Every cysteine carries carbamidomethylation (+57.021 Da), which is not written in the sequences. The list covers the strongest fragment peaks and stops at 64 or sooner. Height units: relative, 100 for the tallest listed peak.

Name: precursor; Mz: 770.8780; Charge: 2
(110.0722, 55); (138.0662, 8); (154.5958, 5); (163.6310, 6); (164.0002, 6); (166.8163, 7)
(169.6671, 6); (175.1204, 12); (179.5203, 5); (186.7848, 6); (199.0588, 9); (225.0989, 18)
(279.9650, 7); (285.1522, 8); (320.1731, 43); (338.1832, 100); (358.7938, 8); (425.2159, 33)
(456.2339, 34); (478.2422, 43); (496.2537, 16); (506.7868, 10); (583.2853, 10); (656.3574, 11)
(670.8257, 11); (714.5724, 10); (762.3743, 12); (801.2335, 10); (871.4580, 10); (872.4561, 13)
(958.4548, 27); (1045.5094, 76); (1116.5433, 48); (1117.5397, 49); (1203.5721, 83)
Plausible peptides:
#1 SLHSASSNTSLSGHR (0.99)
Mods: none
Intensity explained: 80%
Bond coverage: 8 of 14
Species: Homo sapiens
Observed mass: 1539.741 Da
What each peak is:
(110.0722, 55) [Imm-H]; (138.0662, 8) [?]; (154.5958, 5) [?]; (163.6310, 6) [?]; (164.0002, 6) [?]; (166.8163, 7) [?]
(169.6671, 6) [?]; (175.1204, 12) [y1]; (179.5203, 5) [?]; (186.7848, 6) [?]; (199.0588, 9) [?]; (225.0989, 18) [int HS]
(279.9650, 7) [?]; (285.1522, 8) [?]; (320.1731, 43) [b3-H2O]; (338.1832, 100) [b3]; (358.7938, 8) [?]; (425.2159, 33) [b4]
(456.2339, 34) [y4]; (478.2422, 43) [b5-H2O]; (496.2537, 16) [b5]; (506.7868, 10) [?]; (583.2853, 10) [b6]; (656.3574, 11) [y6]
(670.8257, 11) [y13^2]; (714.5724, 10) [?]; (762.3743, 12) [precursor-NH3^2]; (801.2335, 10) [?]; (871.4580, 10) [?]; (872.4561, 13) [?]
(958.4548, 27) [?]; (1045.5094, 76) [y10]; (1116.5433, 48) [y11]; (1117.5397, 49) [y11 M+1]; (1203.5721, 83) [y12]

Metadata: The biological source of the sample is Homo sapiens. The peptide ions were fragmented by HCD.